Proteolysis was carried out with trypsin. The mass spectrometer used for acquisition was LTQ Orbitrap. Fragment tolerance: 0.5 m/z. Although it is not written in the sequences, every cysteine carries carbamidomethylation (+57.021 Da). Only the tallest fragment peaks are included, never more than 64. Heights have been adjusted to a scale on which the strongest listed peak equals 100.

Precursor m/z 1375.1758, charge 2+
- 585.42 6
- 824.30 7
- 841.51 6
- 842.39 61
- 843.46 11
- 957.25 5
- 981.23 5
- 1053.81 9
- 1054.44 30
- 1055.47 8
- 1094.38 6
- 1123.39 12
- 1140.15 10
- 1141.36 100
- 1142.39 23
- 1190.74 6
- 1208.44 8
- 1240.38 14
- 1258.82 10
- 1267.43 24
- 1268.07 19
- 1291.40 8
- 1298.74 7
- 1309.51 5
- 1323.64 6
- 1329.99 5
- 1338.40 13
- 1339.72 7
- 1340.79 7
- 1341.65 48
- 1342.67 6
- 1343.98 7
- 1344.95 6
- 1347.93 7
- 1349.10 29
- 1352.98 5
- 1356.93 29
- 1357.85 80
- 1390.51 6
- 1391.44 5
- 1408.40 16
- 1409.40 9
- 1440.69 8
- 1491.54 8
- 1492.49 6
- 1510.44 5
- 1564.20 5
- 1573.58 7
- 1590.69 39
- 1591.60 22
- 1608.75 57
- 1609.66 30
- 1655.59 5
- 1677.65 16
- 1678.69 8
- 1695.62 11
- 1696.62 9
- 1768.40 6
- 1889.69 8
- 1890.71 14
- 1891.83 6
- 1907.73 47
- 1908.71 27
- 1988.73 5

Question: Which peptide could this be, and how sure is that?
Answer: TNHIGHTGYLNTVTVSPDGSLCASGGK(+6.02)
Conf.: 99%

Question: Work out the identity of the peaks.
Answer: 824.30 -> y9-H2O | 842.39 -> y9 | 843.46 -> y9 13C | 957.25 -> y10 | 981.23 -> b9 | 1054.44 -> y11 | 1055.47 -> y11 13C | 1094.38 -> b10 | 1123.39 -> y12-H2O | 1141.36 -> y12 | 1142.39 -> y12 13C | 1208.44 -> b11 | 1240.38 -> y13 | 1267.43 -> y25(2+) | 1291.40 -> b12-H2O | 1309.51 -> b12 | 1323.64 -> y14-H2O | 1341.65 -> y14 | 1342.67 -> y14 13C | 1390.51 -> b13-H2O | 1408.40 -> b13 | 1409.40 -> b13 13C | 1440.69 -> y15 | 1491.54 -> b14-H2O | 1590.69 -> b15-H2O | 1608.75 -> b15 | 1609.66 -> b15 13C | 1655.59 -> y17 | 1677.65 -> b16-H2O | 1695.62 -> b16 | 1696.62 -> b16 13C | 1889.69 -> b18-H2O | 1890.71 -> b18-NH3 | 1891.83 -> b18-NH3 13C | 1907.73 -> b18 | 1908.71 -> b18 13C | 1988.73 -> y20

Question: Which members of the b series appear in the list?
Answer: b9, b10, b11, b12, b13, b15, b16 and b18.

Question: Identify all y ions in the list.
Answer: y9, y10, y11, y12, y13, y14, y15, y17, y20 and y25.

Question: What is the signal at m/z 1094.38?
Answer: The signal at m/z 1094.38 is annotated b10: the first 10 residues (TNHIGHTGYL), charge 1+.

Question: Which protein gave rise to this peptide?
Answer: Small ribosomal subunit protein RACK1 (Rack1, P68040), residues 186 to 212.